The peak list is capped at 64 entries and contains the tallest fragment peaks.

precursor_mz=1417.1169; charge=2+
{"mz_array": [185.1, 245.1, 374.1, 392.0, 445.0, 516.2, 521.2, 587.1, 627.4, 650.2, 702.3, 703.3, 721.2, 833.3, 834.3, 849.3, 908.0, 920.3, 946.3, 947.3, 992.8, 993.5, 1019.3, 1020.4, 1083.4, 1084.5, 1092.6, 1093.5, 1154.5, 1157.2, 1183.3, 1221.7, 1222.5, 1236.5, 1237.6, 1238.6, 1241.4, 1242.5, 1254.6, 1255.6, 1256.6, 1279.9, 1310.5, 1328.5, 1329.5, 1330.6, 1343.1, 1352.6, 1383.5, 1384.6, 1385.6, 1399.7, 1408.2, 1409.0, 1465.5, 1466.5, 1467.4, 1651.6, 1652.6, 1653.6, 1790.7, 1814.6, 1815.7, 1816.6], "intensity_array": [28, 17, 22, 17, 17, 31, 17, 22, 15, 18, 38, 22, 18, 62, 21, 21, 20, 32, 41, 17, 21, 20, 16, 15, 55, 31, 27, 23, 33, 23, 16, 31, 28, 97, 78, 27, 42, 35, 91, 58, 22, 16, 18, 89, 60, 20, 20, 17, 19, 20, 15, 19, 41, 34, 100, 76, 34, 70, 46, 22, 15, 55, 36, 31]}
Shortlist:
1) FEDEEAQAVYWHSSAHIMGEAMER(+10.01): 0.99
Molecular formula: C116[13C]6H175N29[15N]4O41S2
Calculated mass: 2832.2147 Da
Mass error: +1.6 ppm
Cleavages seen: 19 of 23
Stretches of unproven order: F1-D3, G19-E20, M22-E23
Peak identities: y1 185.1, b3-H2O 374.1, b3 392.0, y3 445.0, y4 516.2, b4 521.2, b5 650.2, y6 702.3, y6 isotope 703.3, b6 721.2, y7 833.3, y7 isotope 834.3, b7 849.3, y15²⁺ 908.0, b8 920.3, y8 946.3, y8 isotope 947.3, b9 1019.3, y9 1083.4, y9 isotope 1084.5, y19²⁺ 1092.6, y10 1154.5, y20²⁺ 1157.2, y21²⁺ 1221.7, y11 1241.4, y11 isotope 1242.5, y12-H2O 1310.5, y12 1328.5, y12 isotope 1329.5, precursor-H2O²⁺ 1408.2, y13 1465.5, y13 isotope 1466.5, y14 1651.6, y14 isotope 1652.6, y15 1814.6, y15 isotope 1815.7

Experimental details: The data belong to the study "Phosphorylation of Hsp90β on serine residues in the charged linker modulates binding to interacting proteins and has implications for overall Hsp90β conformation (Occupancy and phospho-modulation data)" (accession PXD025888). The sample originates from Homo sapiens. Instrument used: Orbitrap Fusion. Fragment tolerance: 0.5 m/z.